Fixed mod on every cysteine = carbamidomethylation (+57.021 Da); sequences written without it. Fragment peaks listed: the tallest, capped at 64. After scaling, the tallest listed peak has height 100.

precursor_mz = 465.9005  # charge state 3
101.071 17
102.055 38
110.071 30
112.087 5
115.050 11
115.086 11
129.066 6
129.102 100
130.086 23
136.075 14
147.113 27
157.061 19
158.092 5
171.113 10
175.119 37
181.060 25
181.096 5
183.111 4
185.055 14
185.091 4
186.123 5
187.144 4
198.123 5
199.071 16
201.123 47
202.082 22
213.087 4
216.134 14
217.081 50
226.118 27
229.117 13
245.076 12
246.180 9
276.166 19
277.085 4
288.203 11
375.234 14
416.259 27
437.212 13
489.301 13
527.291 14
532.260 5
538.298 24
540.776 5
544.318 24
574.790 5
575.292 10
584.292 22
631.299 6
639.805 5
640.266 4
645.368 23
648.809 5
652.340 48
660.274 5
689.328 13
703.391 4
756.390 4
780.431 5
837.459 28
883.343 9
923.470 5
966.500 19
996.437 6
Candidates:
  VESNEGKNYVTR (confidence 0.99)
Modified residues: none
Error: +0.5 ppm
Backbone bonds with an ion: 11 of 11
Ion assignments:
652.34 y5
201.12 a2
102.06 immonium E
175.12 y1
837.46 y7
538.30 y4
584.29 y10++
966.50 y8
276.17 y2
375.23 y3
136.08 immonium Y
229.12 b2
575.29 y10-H2O++
648.81 y11++
639.81 y11-H2O++
532.26 y9-NH3++
158.09 y1-NH3
540.78 y9++
780.43 y6
112.09 immonium R-NH3

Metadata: The proteins were cleaved with trypsin. What were the spectra measured on? Q Exactive Plus.